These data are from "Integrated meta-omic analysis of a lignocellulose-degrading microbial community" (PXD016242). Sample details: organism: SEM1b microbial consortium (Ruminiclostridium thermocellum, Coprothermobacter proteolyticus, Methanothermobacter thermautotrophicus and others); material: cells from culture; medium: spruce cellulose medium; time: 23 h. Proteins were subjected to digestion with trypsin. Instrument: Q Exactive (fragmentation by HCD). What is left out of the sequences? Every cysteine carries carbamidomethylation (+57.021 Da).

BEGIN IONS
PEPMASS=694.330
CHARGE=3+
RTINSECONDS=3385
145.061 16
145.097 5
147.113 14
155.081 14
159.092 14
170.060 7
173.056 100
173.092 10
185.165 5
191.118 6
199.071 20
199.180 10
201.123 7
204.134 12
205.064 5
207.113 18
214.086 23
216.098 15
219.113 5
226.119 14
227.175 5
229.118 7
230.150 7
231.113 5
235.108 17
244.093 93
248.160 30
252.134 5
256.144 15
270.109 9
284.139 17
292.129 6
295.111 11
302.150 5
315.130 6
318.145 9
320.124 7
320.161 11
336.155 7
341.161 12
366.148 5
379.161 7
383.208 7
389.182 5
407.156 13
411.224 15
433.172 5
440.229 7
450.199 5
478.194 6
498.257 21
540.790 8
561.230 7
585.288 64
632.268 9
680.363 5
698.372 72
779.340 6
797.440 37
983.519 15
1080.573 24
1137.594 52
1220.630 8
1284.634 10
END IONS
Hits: {"DGAYATAFM[Oxidation]GPWVISSYTK": 0.99}
Chemical formula: C96H137N21O29S; Calculated mass: 2079.9612 Da; Explained intensity: 84%; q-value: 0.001; Taxon: Acetivibrio thermocellus; Cleavage: one end was not made by the enzyme; Order not fixed by the main ion series: D1-G2, T6-F8
Assignments:
147.11  y1
248.16  y2
411.22  y3
498.26  y4
585.29  y5
698.37  y6
797.44  y7
983.52  y8
1080.57  y9
540.79  y9^2+
1137.59  y10
1284.63  y11
173.06  b2
244.09  b3
407.16  b4
478.19  b5
230.15  y2-18
284.14  y5-18^2+
680.36  y6-18
1220.63  y11-64
561.23  b6-18
632.27  b7-18
779.34  b8-18
145.06  a2
216.10  a3
379.16  a4
450.20  a5
145.10  internal AT-28
155.08  internal GP
173.09  internal AT
191.12  internal AF-28
201.12  internal IS
205.06  internal M[Oxidation]G
207.11  internal AY-28
219.11  internal AF
235.11  internal AY
292.13  internal GAY
295.11  internal FM[Oxidation]
302.15  internal TAF-18
318.15  internal YAT-18
320.16  internal TAF
336.16  internal YAT
341.16  internal GPW
366.15  internal AFM[Oxidation]
383.21  internal PWV
440.23  internal GPWV
159.09  imm(W)